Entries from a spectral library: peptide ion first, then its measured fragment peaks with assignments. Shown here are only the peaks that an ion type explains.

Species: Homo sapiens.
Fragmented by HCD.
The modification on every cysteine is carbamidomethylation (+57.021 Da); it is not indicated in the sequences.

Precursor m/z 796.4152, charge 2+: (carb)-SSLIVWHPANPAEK
110.071 = 181 <imm. H>
129.102 = 497 <y1-H2O>
130.086 = 102 <y1-NH3>
141.103 = 60 <int PA-CO>
147.113 = 207 <y1>
159.092 = 92 <imm. W>
169.097 = 78 <int PA>
200.067 = 255 <b2-H2O>
218.078 = 93 <b2>
235.119 = 66 <int HP>
258.145 = 115 <y2-H2O>
276.156 = 88 <y2>
283.140 = 175 <int PAN>
298.140 = 77 <int PAE>
303.166 = 155 <a3>
313.150 = 558 <b3-H2O>
324.146 = 103 <int WH>
331.161 = 905 <b3>
423.214 = 141 <y8-H2O++>
432.220 = 95 <y8++>
444.245 = 999 <b4>
451.230 = 81 <int PANPA>
536.299 = 57 <int IVWH>
543.314 = 263 <b5>
558.286 = 130 <y5>
580.271 = 160 <int PANPAE>
629.326 = 142 <y6>
708.369 = 63 <y7-H2O>
709.356 = 56 <y7-NH3>
726.378 = 995 <y7>
729.394 = 82 <b6>
845.427 = 214 <y8-H2O>
863.437 = 332 <y8>
866.455 = 61 <b7>
1049.516 = 289 <y9>
1148.584 = 428 <b10>
1261.672 = 88 <y11>
Confidence: 99%